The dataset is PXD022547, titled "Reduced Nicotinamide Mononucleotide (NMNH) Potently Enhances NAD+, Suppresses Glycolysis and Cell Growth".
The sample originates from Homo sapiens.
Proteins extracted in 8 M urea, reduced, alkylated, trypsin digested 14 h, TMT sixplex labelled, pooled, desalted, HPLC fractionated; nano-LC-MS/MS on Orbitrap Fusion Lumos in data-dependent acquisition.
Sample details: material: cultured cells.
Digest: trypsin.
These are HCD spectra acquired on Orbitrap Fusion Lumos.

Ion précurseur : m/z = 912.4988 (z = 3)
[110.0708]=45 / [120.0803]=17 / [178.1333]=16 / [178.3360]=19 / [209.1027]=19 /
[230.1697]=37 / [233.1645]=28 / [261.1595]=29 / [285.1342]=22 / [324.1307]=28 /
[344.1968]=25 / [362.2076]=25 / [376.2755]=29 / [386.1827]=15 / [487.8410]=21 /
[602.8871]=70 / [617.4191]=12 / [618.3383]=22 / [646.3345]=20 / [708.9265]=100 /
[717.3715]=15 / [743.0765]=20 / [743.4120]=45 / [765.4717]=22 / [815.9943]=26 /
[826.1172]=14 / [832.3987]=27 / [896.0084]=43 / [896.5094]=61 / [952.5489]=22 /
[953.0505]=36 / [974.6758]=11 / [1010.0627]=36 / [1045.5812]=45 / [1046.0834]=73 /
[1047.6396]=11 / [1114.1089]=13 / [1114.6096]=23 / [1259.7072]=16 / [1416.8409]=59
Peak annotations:
  376.2755 y1
  617.4191 y3
  974.6758 y4
  487.8410 y4++
  602.8871 y6++
  1416.8409 y8
  708.9265 y8++
  765.4717 y9++
  815.9943 y10++
  896.0084 y11++
  952.5489 y12++
  1010.0627 y13++
  1045.5812 y14++
  1114.1089 y15++
  261.1595 b2
  362.2076 b3
  646.3345 b5
  717.3715 b6
  832.3987 b7
  344.1968 b3-H2O
  233.1645 a2
  618.3383 a5
  209.1027 int. HA
  285.1342 int. FH
  324.1307 int. HAD
  386.1827 int. TFH
  110.0708 imm(H)
  120.0803 imm(F)
  230.1697 cleaved tag
  896.5094 y11++ 13C
  953.0505 y12++ 13C
  1046.0834 y14++ 13C
  1114.6096 y15++ 13C
Best match: LFTFHADIC[Carbamidomethyl]TLPDTEK[TMT6plex]QIK[TMT6plex]
Certainty: near certain, 99%
Modified residues: carbamidomethylation on C9, a TMT 6/10/11-plex tag on K16 and a TMT 6/10/11-plex tag on K19; Molecular formula: C119[13C]8H201N27[15N]2O35S; Precursor mass error: -0.9 ppm; Share of listed intensity explained: 88%; Organism: Bos taurus; Precursor neutral mass: 2734.475 Da